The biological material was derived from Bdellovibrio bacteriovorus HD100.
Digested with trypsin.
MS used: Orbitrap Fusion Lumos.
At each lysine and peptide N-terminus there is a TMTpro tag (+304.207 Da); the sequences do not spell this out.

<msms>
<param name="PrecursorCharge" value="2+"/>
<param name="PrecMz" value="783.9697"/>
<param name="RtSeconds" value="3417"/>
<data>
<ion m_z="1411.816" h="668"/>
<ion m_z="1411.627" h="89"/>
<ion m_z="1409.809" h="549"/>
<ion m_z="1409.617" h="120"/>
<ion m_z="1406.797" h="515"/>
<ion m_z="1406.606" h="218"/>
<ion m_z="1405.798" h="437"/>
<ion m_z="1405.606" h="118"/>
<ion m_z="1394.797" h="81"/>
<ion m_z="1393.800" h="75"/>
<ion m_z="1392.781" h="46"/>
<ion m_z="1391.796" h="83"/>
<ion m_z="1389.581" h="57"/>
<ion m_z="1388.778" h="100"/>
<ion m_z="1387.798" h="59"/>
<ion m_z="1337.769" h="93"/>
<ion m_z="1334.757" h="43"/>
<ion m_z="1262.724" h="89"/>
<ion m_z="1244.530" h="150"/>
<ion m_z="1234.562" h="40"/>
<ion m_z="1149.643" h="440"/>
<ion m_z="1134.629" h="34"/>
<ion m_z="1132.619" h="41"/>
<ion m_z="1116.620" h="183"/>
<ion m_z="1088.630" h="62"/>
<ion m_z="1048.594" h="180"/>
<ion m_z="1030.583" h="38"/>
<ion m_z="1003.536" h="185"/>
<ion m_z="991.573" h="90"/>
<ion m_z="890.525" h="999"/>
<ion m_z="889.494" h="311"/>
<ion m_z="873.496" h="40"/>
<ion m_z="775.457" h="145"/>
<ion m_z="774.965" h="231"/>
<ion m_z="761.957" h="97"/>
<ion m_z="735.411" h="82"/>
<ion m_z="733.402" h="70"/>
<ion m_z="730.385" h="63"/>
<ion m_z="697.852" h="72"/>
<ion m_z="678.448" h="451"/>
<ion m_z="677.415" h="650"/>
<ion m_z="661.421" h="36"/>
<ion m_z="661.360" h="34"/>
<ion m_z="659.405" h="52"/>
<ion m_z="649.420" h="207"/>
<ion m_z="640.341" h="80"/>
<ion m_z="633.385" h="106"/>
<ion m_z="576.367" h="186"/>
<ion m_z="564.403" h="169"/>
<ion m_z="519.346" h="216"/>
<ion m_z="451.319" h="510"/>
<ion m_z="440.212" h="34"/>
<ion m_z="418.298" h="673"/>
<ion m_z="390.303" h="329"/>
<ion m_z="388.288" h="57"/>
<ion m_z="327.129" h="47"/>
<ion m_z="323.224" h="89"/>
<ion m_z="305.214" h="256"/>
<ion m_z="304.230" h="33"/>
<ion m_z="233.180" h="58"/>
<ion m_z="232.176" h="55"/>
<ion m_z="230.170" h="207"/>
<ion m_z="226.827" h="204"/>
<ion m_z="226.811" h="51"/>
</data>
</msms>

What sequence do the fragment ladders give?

Precursor neutral mass is 1565.925 Da (m/z 783.9697, charge state 2+).

For the y series, read from the C-terminus and start from water plus a proton (19.018):
y1 451.319: +432.301 = K(+304.21)
y2 564.403: +113.084 = L/I
y3 678.448: +114.045 = N
y5 890.525: +212.077 = a gap that fits D + P (order open)
y6 991.573: +101.048 = T
y7 1048.594: +57.021 = G
y8 1149.643: +101.049 = T
Spacing between the final y ion and MH+: 417.29 = L/I with the terminal +304.21

b ions read from the N-terminal end; the starting point is a proton (1.007):
b1 418.298: +417.291 = L/I with the terminal +304.21
b2 519.346: +101.048 = T
b3 576.367: +57.021 = G
b4 677.415: +101.048 = T
b6 889.494: +212.079 = a gap that fits D + P (order open)
b7 1003.536: +114.042 = N
b8 1116.620: +113.084 = L/I
Whole peptide (MH+, less water) minus the last b ion: 432.30 = K(+304.21)

What the steps support is LTGT<212.079>NLK; they leave the rest open. L is written for L/I.

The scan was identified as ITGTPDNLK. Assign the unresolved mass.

PD weighs 212.080, for the gap of 212.079.
Calculated mass 1565.927 Da; observed 1565.925 Da.

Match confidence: 99%
Identified fragments: 451.32 (y1), 564.40 (y2), 678.45 (y3), 890.53 (y5), 991.57 (y6), 1048.59 (y7), 1149.64 (y8), 418.30 (b1), 519.35 (b2), 576.37 (b3), 677.42 (b4), 889.49 (b6), 1003.54 (b7), 1116.62 (b8), 661.42 (y3-17), 873.50 (y5-17), 1030.58 (y7-18), 1132.62 (y8-17), 659.41 (b4-18), 390.30 (a1), 649.42 (a4), 1088.63 (a8), 774.97 (p-18^2+), 775.46 (p-17^2+), 327.13 (internal-PDN), 440.21 (internal-PDNL), 305.21 (cleaved tag)